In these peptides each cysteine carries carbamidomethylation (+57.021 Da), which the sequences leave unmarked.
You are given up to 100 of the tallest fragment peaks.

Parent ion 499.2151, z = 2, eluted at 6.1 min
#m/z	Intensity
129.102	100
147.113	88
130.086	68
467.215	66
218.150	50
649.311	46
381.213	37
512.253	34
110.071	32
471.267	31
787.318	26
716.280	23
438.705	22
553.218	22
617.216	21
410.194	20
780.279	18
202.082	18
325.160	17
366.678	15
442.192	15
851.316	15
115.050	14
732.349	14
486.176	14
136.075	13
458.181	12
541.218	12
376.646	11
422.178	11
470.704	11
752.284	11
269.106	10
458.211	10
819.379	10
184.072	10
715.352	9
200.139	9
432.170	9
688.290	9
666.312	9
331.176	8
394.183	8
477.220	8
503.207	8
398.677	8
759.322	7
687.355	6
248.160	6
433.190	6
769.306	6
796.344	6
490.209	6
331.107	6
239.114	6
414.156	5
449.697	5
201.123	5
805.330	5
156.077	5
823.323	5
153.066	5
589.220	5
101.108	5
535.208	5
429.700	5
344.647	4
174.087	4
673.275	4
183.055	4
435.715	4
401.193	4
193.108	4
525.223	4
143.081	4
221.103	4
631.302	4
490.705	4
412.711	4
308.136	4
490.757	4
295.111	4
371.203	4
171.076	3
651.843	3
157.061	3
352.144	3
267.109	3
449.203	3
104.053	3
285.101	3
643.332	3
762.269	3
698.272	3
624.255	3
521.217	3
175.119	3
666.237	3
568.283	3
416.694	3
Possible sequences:
#1 GGSM(+15.99)HMYAK	firm, 99%
Elemental formula: C41H64N12O13S2 | Calculated mass: 996.4157 Da | Mass error: -0.1 ppm | Explained intensity: 78% | Bonds covered: 8 of 8 | Precursor neutral mass: 996.416 Da
Labelled peaks: 101.108 = imm(K), 104.053 = imm(M), 110.071 = imm(H), 115.050 = b2, 129.102 = y1-H2O, 130.086 = y1-NH3, 136.075 = imm(Y), 147.113 = y1, 174.087 = a3, 184.072 = b3-H2O, 200.139 = y2-H2O, 201.123 = y2-NH3, 202.082 = b3, 218.150 = y2, 269.106 = int(HM), 285.101 = int(M(+15.99)H), 295.111 = int(MY), 325.160 = y5 2+, 331.107 = b4-H2O, 366.678 = y6-CH4SO 2+, 381.213 = y3, 398.677 = y6 2+, 410.194 = y7-CH4SO 2+, 422.178 = b5-CH4SO, 432.170 = int(HMY), 433.190 = y7-H2O 2+, 438.705 = y8-CH4SO 2+, 442.192 = y7 2+, 458.181 = a5, 467.215 = precursor-CH4SO 2+, 470.704 = y8 2+, 486.176 = b5, 490.209 = precursor-H2O 2+, 490.705 = precursor-NH3 2+, 503.207 = int(HMYA), 512.253 = y4, 553.218 = b6-CH4SO, 589.220 = a6, 617.216 = b6, 649.311 = y5, 716.280 = b7-CH4SO, 732.349 = y6-CH4SO, 752.284 = a7, 762.269 = b7-H2O, 780.279 = b7, 787.318 = b8-CH4SO, 796.344 = y6, 819.379 = y7-CH4SO, 823.323 = a8, 851.316 = b8

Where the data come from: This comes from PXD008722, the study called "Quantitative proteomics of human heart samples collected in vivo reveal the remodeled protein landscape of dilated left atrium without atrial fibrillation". The sample originates from Homo sapiens. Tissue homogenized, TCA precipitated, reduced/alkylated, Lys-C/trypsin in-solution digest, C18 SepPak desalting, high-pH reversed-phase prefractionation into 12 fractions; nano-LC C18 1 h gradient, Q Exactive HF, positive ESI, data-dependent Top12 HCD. Sample details: material: right atrium biopsy; clinical group: mitral valve regurgitation; fraction: 1. Protease for the digest: trypsin. The technique used to fragment the peptides was HCD.